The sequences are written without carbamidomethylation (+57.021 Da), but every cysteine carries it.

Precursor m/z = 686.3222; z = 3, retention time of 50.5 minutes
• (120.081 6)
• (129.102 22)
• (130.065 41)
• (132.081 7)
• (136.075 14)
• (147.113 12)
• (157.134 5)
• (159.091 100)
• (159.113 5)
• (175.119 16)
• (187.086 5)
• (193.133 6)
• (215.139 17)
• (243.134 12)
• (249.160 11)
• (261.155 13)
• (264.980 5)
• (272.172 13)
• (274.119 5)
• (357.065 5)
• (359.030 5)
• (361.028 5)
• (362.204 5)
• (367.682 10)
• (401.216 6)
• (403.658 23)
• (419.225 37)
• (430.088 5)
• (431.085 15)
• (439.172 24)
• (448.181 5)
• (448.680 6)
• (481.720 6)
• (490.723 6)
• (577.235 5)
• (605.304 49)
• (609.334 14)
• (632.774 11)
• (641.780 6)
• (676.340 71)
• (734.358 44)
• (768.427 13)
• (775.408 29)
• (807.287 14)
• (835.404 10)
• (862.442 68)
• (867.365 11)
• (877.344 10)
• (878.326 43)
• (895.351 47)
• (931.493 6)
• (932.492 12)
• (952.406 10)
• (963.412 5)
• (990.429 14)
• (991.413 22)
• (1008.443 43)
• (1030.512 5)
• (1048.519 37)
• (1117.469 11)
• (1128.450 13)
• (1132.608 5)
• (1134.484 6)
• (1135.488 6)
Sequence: QEQAHDDAIWSVAWGTNK as its M+1 isotope
Confidence: very likely
Not ruled out: none
Theoretical neutral mass: 2054.9446 Da
Share of listed intensity explained: 65%
Source protein: Superkiller complex protein 8 (SKIC8, Q9GZS3)
Organism: Homo sapiens
Observed mass: 2055.945 Da (M+1 peak)
Peaks accounted for: 147.113 is y_1; 261.155 is y_2; 362.204 is y_3; 419.225 is y_4; 605.304 is y_5; 676.340 is y_6; 775.408 is y_7; 862.442 is y_8; 1048.519 is y_9; 895.351 is b_8; 448.181 is b_8^2; 1008.443 is b_9; 129.102 is y_1-H2O; 401.216 is y_4-H2O; 1030.512 is y_9-H2O; 577.235 is b_5-NH3; 807.287 is b_7-NH3; 403.658 is b_7-H2O^2; 877.344 is b_8-H2O; 878.326 is b_8-NH3; 439.172 is b_8-H2O^2; 990.429 is b_9-H2O; 991.413 is b_9-NH3; 867.365 is a_8; 274.119 is internal-WS; 159.091 is Imm-W; 448.680 is b_8^2 M+1

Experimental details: This sample is of Homo sapiens origin. The proteins had been digested by trypsin. The peptide ions were fragmented by HCD.